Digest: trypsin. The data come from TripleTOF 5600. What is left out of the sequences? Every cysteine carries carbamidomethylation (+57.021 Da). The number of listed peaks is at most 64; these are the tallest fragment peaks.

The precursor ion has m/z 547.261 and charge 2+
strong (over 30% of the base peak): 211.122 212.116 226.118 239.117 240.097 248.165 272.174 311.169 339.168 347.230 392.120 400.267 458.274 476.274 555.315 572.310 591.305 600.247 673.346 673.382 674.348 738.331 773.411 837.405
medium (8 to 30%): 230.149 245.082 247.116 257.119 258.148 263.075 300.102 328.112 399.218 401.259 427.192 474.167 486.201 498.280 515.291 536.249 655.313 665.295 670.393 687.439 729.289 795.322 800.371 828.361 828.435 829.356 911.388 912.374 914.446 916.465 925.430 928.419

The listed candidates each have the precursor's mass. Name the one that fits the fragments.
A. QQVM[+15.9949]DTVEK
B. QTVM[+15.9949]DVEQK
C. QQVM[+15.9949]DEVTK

(C)
Ion matches (b and y): 5 for A, 0 for B and 7 for C.

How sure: 0.99
Peak annotations: y2 = 248.17 | y3 = 347.23 | y4 = 476.27 | y5 = 591.31 | y6 = 738.33 | y7 = 837.41 | b2 = 257.12 | y2-H2O = 230.15 | y7-CH4SO = 773.41 | b2-H2O = 239.12 | b2-NH3 = 240.10 | b3-NH3 = 339.17 | b4-NH3 = 486.20 | b5-H2O = 600.25 | b6-H2O = 729.29 | b7-H2O = 828.36 | b7-NH3 = 829.36